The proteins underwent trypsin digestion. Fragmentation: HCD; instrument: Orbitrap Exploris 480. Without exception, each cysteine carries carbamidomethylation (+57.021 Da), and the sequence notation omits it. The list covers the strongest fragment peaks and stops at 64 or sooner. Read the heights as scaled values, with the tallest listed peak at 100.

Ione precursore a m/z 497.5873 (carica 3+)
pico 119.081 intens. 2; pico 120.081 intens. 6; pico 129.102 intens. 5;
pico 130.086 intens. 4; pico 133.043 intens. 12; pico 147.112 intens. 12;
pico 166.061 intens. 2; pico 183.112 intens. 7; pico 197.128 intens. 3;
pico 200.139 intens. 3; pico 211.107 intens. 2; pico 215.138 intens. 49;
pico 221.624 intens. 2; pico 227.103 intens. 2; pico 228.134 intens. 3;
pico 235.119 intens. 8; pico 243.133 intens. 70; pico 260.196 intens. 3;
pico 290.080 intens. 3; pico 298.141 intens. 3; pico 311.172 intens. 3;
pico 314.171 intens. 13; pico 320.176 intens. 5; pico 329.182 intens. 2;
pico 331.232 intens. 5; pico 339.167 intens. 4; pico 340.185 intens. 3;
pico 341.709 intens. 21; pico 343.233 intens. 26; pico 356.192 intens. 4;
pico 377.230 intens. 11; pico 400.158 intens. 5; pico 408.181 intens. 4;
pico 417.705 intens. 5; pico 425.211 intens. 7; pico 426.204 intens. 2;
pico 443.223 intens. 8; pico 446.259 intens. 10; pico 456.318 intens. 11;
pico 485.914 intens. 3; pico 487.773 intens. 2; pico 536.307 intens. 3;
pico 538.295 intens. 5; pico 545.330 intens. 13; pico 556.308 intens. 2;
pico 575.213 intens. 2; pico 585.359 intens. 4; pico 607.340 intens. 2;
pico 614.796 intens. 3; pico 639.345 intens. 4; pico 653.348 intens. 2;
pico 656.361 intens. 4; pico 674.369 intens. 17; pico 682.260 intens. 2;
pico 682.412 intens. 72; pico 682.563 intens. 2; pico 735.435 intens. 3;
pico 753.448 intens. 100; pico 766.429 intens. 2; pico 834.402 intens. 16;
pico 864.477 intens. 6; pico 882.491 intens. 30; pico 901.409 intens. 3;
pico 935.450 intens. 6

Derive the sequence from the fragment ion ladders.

Given a precursor m/z of 497.5873 and a charge of 3+, the neutral mass equals 1489.740 Da.

y-ion series, C-terminus onward, starting at 19.018 (water plus a proton):
y1 147.112: +128.094 = K
y2 260.196: +113.084 = L/I
y3 331.232: +71.036 = A
y4 446.259: +115.027 = D
y5 545.330: +99.071 = V
y6 674.369: +129.039 = E
y7 834.402: +160.033 = C(+57.02)
y8 935.450: +101.048 = T
Delta (MH+ - last y): 555.30 = a gap (residues unknown)

Take a proton (1.007) as the start and read the b series from the N-terminus:
b2 228.134: +227.127 = a gap that may be A + R, or L/I + N, or Q + V (this step gives no order)
b3 356.192: +128.058 = Q
b4 443.223: +87.031 = S
b5 556.308: +113.085 = L/I

So far the sequence reads {227.127}QSLTCEVDALK, with masses in place of the unread parts. L = Leu or Ile.

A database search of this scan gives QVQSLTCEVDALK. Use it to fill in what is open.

QV weighs 227.127, for the gap of 227.127.
Total: 1489.745 Da calculated, 1489.740 Da from the precursor.

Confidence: very high
Peaks accounted for:
* 147.11 = y1
* 260.20 = y2
* 331.23 = y3
* 446.26 = y4
* 545.33 = y5
* 674.37 = y6
* 834.40 = y7
* 417.71 = y7^2
* 935.45 = y8
* 228.13 = b2
* 356.19 = b3
* 443.22 = b4
* 556.31 = b5
* 129.10 = y1-H2O
* 130.09 = y1-NH3
* 656.36 = y6-H2O
* 211.11 = b2-NH3
* 339.17 = b3-NH3
* 425.21 = b4-H2O
* 538.30 = b5-H2O
* 639.35 = b6-H2O
* 200.14 = a2
* 311.17 = int(QSL-H2O)
* 329.18 = int(QSL)
* 133.04 = immonium C(cam)